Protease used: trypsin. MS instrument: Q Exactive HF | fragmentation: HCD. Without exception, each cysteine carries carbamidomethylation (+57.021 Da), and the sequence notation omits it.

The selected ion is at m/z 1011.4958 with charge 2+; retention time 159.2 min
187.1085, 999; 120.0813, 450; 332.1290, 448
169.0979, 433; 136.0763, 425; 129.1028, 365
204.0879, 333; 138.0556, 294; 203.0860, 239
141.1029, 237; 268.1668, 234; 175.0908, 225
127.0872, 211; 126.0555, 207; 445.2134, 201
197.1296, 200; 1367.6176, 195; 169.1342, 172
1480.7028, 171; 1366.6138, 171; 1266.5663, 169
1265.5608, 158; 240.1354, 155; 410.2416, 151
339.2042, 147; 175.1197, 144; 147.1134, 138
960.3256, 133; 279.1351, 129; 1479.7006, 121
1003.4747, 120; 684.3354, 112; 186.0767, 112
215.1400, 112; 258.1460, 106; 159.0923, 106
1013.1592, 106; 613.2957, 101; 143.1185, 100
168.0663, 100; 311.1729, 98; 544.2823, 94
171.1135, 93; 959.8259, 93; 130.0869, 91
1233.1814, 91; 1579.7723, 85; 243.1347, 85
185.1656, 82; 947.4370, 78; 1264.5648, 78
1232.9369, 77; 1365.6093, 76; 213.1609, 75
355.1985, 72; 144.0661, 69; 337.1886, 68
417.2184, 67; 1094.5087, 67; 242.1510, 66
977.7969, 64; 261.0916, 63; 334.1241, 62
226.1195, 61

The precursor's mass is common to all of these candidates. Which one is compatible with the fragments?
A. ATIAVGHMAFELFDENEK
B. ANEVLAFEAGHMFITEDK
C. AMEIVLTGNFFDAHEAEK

C. b and y ions matched to peaks: 1 for A, 1 for B and 9 for C.

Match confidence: 0.99
Fragment ions:
| m/z | ion |
|---|---|
| 120.0813 | Imm-F |
| 332.1290 | b3 |
| 129.1028 | y1-H2O |
| 203.0860 | b2 |
| 175.0908 | a2 |
| 445.2134 | b4 |
| 147.1134 | y1 |
| 684.3354 | y6 |
| 258.1460 | y2-H2O |
| 613.2957 | y5 |
| 544.2823 | b5 |
| 130.0869 | y1-NH3 |
| 1264.5648 | y11 |
| 1365.6093 | y12 |
| 417.2184 | a4 |